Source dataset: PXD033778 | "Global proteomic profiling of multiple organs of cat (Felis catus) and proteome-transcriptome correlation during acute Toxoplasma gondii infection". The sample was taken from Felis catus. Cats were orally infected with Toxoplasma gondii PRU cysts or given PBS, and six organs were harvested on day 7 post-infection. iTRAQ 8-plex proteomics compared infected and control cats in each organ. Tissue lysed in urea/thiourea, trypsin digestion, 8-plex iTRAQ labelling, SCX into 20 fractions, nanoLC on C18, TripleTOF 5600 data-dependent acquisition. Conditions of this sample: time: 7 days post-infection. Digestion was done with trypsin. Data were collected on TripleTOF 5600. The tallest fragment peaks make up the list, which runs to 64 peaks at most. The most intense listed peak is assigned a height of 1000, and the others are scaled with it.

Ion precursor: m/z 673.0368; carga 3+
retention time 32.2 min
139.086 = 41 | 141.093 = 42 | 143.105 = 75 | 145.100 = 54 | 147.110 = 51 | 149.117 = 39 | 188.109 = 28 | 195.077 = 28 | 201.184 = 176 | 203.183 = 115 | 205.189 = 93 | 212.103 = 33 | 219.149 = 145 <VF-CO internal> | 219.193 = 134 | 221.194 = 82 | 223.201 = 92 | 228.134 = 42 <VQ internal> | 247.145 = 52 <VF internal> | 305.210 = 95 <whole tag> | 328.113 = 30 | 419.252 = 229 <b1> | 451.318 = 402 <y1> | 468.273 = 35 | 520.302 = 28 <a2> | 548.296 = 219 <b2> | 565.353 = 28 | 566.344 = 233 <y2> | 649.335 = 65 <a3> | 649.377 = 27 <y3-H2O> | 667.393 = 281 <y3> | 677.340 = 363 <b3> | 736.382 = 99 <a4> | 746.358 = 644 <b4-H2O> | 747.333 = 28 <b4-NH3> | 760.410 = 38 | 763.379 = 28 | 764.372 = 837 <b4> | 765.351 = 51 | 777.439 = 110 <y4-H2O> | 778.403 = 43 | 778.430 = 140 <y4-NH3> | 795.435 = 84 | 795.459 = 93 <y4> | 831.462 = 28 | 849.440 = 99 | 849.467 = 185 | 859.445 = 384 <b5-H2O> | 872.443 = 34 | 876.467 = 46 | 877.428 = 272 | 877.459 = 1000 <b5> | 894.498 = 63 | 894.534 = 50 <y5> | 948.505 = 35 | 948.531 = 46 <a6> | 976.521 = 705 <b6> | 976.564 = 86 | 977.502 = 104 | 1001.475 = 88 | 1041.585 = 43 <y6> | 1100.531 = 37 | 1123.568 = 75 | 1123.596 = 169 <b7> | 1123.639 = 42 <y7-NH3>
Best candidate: [iTRAQ8plex]-NEESLVFVQTDK[iTRAQ8plex] 0.99
Modifications: an iTRAQ 8-plex tag on the N-terminus and an iTRAQ 8-plex tag on K12
Elemental formula: C75[13C]14H145N21[15N]2O29
Calculated mass: 2016.0989 Da
Matched intensity: 72%
Cleavages seen: 11 of 11
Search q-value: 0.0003
Measured neutral mass: 2016.089 Da
Stretches of unproven order: none